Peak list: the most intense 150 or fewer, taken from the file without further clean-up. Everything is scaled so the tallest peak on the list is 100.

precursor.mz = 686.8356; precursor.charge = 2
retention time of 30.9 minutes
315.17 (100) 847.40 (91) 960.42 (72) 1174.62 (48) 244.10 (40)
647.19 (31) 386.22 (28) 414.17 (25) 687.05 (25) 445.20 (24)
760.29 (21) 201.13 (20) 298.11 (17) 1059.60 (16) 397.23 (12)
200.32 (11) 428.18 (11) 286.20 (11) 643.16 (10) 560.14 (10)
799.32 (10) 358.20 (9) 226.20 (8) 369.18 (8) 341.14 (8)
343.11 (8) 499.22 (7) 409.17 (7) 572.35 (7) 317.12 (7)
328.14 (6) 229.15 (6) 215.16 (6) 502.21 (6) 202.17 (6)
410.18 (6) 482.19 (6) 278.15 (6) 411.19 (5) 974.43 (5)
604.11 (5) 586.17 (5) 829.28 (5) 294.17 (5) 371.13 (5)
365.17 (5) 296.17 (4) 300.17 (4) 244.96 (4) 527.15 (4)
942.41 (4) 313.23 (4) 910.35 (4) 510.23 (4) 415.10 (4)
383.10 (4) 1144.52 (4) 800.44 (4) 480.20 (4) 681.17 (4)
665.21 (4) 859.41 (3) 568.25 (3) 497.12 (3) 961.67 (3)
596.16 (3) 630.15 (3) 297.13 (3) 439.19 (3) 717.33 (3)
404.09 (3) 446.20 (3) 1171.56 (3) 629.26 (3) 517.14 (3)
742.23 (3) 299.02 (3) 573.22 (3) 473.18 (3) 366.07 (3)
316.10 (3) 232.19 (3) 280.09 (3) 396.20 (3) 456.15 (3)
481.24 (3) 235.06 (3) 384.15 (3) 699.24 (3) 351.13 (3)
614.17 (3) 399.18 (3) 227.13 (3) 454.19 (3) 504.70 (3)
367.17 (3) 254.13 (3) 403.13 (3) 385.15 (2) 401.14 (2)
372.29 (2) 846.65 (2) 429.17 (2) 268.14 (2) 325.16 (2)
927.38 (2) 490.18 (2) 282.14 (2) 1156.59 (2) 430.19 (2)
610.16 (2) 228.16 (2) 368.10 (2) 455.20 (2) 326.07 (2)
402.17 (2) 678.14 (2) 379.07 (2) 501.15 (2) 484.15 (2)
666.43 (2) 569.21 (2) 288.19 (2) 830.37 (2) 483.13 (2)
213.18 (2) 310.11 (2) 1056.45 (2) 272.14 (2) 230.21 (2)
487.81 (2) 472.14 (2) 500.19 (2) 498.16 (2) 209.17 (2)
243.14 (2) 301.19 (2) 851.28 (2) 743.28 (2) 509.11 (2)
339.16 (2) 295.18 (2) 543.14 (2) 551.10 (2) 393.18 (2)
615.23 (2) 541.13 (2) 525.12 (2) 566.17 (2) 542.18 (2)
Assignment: DLGLDGHYHAFK, very likely
Modified residues: none | Formula: C63H89N17O18 | Intensity explained: 10% | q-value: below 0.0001 | Residues the ladder does not order: D1-L2, G6-Y8, F11-K12
Fragment ions: 201.13 is a2; 229.15 is b2; 268.14 is b3-H2O; 286.20 is b3; 294.17 is y2; 365.17 is y3; 399.18 is b4; 502.21 is y4; 647.19 is y5-H2O; 859.41 is y7; 974.43 is y8; 1144.52 is y10

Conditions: In terms of species, the sample is from Bacillus subtilis subsp. subtilis NCIB 3610 = ATCC 6051 = DSM 10. Sample conditions: strain: NCIB 3610; material: pellicle biofilm cells; time: 28 h. Protein digestion was performed with trypsin. The experiment used HCD for fragmentation. The fragment scans are low resolution (about ±0.5 m/z).